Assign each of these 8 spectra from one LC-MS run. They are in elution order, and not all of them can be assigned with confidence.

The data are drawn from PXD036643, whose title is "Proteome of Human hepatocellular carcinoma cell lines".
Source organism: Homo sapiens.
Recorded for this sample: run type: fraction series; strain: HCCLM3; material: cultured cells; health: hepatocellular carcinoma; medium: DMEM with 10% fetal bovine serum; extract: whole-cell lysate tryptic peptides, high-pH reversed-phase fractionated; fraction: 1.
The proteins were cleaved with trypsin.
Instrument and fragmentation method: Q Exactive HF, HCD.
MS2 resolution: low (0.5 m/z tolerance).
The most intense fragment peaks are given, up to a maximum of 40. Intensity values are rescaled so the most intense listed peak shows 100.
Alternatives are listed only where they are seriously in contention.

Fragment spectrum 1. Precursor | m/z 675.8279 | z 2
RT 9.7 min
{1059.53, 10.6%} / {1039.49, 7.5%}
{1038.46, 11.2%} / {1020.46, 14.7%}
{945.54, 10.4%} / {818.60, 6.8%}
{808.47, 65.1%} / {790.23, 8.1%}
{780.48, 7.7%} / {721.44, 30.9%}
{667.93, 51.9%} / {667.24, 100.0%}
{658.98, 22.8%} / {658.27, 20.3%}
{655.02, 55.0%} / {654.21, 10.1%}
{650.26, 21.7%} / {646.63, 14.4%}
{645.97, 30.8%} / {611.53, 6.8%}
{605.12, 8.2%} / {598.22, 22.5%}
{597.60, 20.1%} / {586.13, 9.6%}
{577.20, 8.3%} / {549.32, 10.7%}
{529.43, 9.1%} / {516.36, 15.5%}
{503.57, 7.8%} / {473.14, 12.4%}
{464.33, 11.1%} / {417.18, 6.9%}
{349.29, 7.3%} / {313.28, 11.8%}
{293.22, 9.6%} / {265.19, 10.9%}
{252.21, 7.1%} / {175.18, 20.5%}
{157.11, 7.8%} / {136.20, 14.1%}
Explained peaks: 136.20 is Imm-Y, 157.11 is y1-H2O, 175.18 is y1, 313.28 is b2, 417.18 is y3, 529.43 is y4-NH3, 598.22 is y9^2, 667.24 is precursor-H2O^2, 780.48 is y6, 1020.46 is y8-H2O or a8, 1038.46 is y8, 1039.49 is y8 isotope
Putative peptide: RREEAYENQR (confidence 99%)
Intensity explained: 32% | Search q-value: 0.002 | From protein: Tectonin beta-propeller repeat-containing protein 1 (TECPR1, Q7Z6L1) | Species: Homo sapiens

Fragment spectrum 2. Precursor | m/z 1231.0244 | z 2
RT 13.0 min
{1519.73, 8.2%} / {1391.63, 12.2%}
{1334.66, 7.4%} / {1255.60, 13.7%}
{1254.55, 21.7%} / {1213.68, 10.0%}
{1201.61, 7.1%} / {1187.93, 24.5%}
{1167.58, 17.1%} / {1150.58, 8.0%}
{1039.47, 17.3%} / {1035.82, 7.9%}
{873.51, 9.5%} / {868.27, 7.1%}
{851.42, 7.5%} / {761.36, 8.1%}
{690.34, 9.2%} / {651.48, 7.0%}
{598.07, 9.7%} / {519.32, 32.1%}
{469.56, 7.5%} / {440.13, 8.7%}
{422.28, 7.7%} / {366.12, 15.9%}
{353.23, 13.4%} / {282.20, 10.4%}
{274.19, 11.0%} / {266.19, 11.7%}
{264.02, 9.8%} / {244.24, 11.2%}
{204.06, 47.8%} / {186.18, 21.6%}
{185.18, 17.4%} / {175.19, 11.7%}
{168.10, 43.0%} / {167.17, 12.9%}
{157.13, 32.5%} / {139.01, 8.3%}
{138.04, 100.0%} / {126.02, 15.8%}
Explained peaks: 157.13 is a2, 167.17 is b2-H2O, 175.19 is y1, 185.18 is b2, 282.20 is b3, 353.23 is b4, 422.28 is b5-H2O, 440.13 is b5, 519.32 is y4, 651.48 is b8-H2O, 1039.47 is y10, 1150.58 is y11-NH3, 1167.58 is y11, 1187.93 is y24^2, 1254.55 is y12, 1255.60 is y12 isotope, 1391.63 is y13, 1519.73 is y14
Putative peptide: SPPASSAASADQHSQSGSSSDNTER (confidence 99%)
Intensity explained: 42% | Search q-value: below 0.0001 | From protein: YY1-associated factor 2 (YAF2, Q8IY57) | Species: Homo sapiens

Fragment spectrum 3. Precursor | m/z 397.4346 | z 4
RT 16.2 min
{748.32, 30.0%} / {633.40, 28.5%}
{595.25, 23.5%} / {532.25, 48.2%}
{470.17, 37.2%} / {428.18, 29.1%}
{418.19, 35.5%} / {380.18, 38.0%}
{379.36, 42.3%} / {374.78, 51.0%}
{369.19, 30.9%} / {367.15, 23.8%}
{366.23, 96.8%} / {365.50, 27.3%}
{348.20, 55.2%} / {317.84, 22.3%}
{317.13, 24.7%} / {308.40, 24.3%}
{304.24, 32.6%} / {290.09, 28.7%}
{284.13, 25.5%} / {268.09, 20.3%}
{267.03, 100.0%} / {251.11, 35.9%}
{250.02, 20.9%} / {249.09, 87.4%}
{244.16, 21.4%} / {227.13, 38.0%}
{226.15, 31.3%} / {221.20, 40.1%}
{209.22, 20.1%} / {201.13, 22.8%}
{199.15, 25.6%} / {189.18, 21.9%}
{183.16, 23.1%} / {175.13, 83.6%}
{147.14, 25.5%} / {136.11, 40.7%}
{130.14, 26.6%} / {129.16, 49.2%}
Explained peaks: 175.13 is y1, 249.09 is b4^2 or b2-H2O, 267.03 is b2, 290.09 is y2, 317.13 is y5^2, 366.23 is b3, 367.15 is b3 isotope, 374.78 is y6^2, 418.19 is y3, 532.25 is y4, 633.40 is y5, 748.32 is y6
Putative peptide: EHVMNEVDTNKDR (confidence 99%)
Intensity explained: 43% | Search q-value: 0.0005 | From protein: Nucleobindin-2 (NUCB2, P80303) | Species: Homo sapiens

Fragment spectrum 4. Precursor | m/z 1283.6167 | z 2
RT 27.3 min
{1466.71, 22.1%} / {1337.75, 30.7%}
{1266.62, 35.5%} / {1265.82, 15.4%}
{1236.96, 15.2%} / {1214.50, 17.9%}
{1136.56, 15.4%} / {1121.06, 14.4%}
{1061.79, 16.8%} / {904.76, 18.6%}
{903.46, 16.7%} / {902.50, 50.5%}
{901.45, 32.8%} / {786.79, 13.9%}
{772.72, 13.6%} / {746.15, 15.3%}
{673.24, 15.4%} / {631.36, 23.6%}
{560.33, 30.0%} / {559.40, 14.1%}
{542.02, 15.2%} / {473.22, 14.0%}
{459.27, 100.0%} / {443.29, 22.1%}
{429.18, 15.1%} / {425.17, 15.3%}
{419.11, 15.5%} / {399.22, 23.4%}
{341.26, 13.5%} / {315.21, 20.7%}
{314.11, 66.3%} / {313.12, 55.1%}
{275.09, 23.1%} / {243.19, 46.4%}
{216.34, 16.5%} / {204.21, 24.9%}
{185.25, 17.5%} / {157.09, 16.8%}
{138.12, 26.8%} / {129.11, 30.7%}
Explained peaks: 129.11 is y1-H2O, 243.19 is b2, 275.09 is y2, 314.11 is b3, 399.22 is a4, 459.27 is y4, 560.33 is y5, 631.36 is y6, 1337.75 is y14, 1466.71 is y15
Putative peptide: LEAIEDDSVKETDSSSASAATPSKK (confidence 90%)
Intensity explained: 39% | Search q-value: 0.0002 | From protein: Ubiquitin carboxyl-terminal hydrolase 14 (USP14, P54578) | Species: Homo sapiens

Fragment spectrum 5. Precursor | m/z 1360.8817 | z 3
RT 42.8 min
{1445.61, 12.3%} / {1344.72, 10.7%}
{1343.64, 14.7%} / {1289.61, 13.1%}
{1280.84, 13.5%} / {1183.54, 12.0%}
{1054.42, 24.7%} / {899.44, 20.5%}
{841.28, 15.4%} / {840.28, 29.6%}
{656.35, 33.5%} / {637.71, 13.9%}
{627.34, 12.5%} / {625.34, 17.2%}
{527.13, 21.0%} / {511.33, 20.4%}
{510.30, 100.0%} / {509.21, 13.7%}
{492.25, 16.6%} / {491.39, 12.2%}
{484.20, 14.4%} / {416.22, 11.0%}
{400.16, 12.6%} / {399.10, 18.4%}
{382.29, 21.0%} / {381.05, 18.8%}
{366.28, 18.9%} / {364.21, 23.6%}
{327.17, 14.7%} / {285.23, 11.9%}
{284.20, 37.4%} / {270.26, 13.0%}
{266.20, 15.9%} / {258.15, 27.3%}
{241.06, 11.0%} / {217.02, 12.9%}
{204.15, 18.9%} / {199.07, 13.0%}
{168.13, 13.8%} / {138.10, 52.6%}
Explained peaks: 266.20 is y2-H2O, 270.26 is b3, 284.20 is y2, 381.05 is b4-H2O, 382.29 is b4-NH3, 399.10 is b4, 492.25 is y4-H2O, 509.21 is b5-H2O, 510.30 is y4, 511.33 is y4 isotope, 527.13 is b5, 625.34 is y5, 656.35 is b6, 840.28 is y7, 841.28 is y7 isotope, 899.44 is b8, 1054.42 is y9, 1183.54 is y10, 1289.61 is y22^2
Putative peptide: [Gln->pyro-Glu]-QASEQENEDSMAEAPESNHPEDQETMETISQDPEHK (confidence 90%)
Intensity explained: 57% | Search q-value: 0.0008 | From protein: tRNA (adenine(58)-N(1))-methyltransferase non-catalytic subunit TRM6 (TRMT6, Q9UJA5) | Species: Homo sapiens

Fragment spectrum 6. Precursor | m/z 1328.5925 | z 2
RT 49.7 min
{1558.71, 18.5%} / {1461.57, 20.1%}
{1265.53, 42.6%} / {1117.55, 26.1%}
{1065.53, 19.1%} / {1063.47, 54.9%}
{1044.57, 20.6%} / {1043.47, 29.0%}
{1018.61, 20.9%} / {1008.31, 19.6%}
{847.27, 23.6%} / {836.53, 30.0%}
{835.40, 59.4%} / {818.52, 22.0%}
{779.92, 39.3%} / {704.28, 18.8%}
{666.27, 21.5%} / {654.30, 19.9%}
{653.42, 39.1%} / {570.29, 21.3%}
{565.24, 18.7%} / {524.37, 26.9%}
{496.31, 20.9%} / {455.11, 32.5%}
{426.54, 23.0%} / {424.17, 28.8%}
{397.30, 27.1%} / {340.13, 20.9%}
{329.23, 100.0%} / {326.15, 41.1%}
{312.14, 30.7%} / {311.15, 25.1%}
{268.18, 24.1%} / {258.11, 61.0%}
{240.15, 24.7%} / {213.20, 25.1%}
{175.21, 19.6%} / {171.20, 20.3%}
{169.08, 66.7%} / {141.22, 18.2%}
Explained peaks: 175.21 is y1, 240.15 is b2-H2O, 258.11 is b2, 311.15 is b3-H2O, 312.14 is b3-NH3, 329.23 is b3, 424.17 is b4-H2O, 654.30 is b6, 779.92 is y14^2, 847.27 is y7, 1063.47 is y9, 1265.53 is y11, 1461.57 is y13, 1558.71 is y14
Putative peptide: QEAIPDLEDSPPVSDSEEQQESAR (confidence 90%)
Intensity explained: 42% | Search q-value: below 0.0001 | From protein: Death-inducer obliterator 1 (DIDO1, Q9BTC0) | Species: Homo sapiens

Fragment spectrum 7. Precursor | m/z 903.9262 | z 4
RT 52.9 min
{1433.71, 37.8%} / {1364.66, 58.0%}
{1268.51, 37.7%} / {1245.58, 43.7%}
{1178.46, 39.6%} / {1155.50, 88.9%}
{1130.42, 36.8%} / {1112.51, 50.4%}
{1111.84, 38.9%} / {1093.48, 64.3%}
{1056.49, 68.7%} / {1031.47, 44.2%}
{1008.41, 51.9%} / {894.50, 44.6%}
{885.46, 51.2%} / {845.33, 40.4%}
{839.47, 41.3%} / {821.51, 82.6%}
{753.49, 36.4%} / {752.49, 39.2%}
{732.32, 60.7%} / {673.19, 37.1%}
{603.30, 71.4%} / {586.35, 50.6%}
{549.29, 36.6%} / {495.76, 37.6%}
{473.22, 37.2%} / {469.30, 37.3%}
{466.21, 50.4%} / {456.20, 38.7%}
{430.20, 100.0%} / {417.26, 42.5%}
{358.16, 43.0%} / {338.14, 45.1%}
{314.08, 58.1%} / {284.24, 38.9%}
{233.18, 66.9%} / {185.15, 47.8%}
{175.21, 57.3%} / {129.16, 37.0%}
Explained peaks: 175.21 is y1, 338.14 is y2, 466.21 is y3, 1130.42 is b21^2
Putative peptide: YSFM[Oxidation]GGGLFC[Carbamidomethyl]AWVGTILLVVAM[Oxidation]ATDHWMQYR (confidence 25%); YSFMGGGLFC[Carbamidomethyl]AWVGTILLVVAM[Oxidation]ATDHWM[Oxidation]QYR (confidence 10%); YSFM[Oxidation]GGGLFC[Carbamidomethyl]AWVGTILLVVAMATDHWM[Oxidation]QYR (confidence 10%); something else (confidence 55%)
The fragments leave the site open.

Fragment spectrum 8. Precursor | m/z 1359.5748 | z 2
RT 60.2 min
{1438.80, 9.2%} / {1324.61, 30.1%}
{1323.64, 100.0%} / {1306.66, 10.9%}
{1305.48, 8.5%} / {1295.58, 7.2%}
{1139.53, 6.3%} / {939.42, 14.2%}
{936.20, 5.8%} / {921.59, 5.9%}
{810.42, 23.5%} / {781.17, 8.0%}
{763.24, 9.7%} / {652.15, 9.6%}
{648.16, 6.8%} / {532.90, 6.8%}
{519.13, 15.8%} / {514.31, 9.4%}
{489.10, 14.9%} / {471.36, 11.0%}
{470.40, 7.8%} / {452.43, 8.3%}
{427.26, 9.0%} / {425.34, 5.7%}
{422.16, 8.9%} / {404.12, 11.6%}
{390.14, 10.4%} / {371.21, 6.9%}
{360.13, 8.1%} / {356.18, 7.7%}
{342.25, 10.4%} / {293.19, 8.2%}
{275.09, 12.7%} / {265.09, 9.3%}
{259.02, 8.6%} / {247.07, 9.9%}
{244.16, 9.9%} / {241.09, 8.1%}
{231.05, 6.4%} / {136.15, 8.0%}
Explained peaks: 136.15 is Imm-Y, 259.02 is y2-NH3, 265.09 is a2, 275.09 is b2-H2O, 293.19 is b2, 390.14 is y3, 404.12 is b3-H2O, 422.16 is b3, 519.13 is y4, 648.16 is b5-H2O, 763.24 is b6-H2O, 781.17 is b6, 810.42 is y6, 921.59 is y7-H2O, 939.42 is y7, 1139.53 is y9, 1305.48 is y11-H2O, 1306.66 is y11-NH3, 1323.64 is y11, 1324.61 is y11 isotope, 1438.80 is y12
Putative peptide: EYEEDDILASDDPSSIEQYENTR (confidence 90%)
Intensity explained: 67% | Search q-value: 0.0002 | From protein: Trimethylguanosine synthase (TGS1, Q96RS0) | Species: Homo sapiens